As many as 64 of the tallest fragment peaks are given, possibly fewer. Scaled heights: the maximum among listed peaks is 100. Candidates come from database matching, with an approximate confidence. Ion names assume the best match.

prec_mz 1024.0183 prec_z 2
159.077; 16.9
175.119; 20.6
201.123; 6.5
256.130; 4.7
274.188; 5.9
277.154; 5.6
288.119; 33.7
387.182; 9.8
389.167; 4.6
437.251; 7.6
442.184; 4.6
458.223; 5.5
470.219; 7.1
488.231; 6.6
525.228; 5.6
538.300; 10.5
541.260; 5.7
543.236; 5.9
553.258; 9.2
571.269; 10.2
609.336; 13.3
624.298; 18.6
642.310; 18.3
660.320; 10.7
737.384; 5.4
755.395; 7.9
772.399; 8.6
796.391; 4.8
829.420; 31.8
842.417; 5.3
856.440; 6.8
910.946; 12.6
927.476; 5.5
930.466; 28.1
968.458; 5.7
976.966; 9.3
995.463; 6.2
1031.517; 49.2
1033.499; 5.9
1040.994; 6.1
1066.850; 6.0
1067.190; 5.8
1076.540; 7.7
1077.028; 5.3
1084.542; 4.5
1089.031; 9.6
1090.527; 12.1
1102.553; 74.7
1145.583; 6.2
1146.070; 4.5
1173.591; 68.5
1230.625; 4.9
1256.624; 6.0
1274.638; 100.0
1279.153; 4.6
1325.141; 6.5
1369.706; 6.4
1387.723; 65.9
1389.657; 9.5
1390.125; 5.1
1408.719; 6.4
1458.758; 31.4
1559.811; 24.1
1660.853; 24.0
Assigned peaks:
  175.119 y1 +R
  274.188 y2 +V
  437.251 y3 +Y
  538.300 y4 +T
  609.336 y5 +A
  772.399 y6 +Y
  829.420 y7 +G
  930.466 y8 +T
  1031.517 y9 +T
  1102.553 y10 +A
  1173.591 y11 +A
  1274.638 y12 +T
  1387.723 y13 +L
  1458.758 y14 +A
  1559.811 y15 +T
  1660.853 y16 +T
  159.077 b2 +SA
  288.119 b3 +E
  488.231 b5 +VT
  660.320 b7 +TA
  1084.542 y10-H2O
  1256.624 y12-H2O
  1369.706 y13-H2O
  571.269 b6-H2O
  642.310 b7-H2O
  755.395 b8-H2O
  856.440 b9-H2O
  927.476 b10-H2O
  201.123 int(VT)
Suggested sequence: SAEVTTALTAATTGYATYVR, very strong
PTMs: none | Chemical formula: C89H143N23O32 | Theoretical neutral mass: 2046.0269 Da | Precursor error: -2.4 ppm | Matched intensity: 74% | Organism: Frankia alni | Observed mass: 2046.022 Da | Order not fixed by the main ion series: S1-A2

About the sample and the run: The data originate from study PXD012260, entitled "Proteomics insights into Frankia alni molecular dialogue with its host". Biological source: Frankia alni ACN14a. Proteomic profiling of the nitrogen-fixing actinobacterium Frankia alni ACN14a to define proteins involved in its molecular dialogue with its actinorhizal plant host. Conditions of this sample: strain: ACN14a. Digestion protease: trypsin. Instrument of acquisition: Q Exactive.